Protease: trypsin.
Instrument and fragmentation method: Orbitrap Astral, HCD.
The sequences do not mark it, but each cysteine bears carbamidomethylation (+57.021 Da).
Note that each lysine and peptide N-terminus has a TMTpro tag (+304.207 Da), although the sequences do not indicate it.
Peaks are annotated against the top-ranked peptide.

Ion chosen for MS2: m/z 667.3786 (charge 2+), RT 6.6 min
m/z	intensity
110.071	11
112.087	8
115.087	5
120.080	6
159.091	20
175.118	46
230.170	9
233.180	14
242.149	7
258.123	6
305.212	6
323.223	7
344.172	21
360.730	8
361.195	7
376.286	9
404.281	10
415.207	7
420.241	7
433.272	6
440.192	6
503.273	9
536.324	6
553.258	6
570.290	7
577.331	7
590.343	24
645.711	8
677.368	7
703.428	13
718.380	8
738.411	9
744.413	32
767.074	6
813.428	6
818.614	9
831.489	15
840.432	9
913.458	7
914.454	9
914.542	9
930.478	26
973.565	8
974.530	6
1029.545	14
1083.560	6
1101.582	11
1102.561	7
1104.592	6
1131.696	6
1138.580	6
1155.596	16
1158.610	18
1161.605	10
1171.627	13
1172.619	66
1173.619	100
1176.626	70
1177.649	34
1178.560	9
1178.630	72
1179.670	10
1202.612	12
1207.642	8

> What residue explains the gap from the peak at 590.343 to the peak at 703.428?
A difference of 113.085 is observed; it matches leucine or isoleucine (L/I), residue mass 113.084.

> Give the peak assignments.
175.118 y1+ | 361.195 y2+ | 503.273 y4+ | 744.413 y6+ | 930.478 y8+ | 404.281 b1+ | 590.343 b3+ | 703.428 b4+ | 831.489 b5+ | 973.565 b7+ | 344.172 y2-NH3+ | 415.207 y3-NH3+ | 913.458 y8-NH3+ | 376.286 a1+ | 112.087 immonium R-NH3 | 159.091 immonium W | 305.212 tag ion

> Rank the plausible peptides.
VGELQAAWR (confidence 99%)

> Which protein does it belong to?
Versican core protein (VCAN, P13611), residues 280 to 288.

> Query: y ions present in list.
y1, y2, y4, y6 and y8.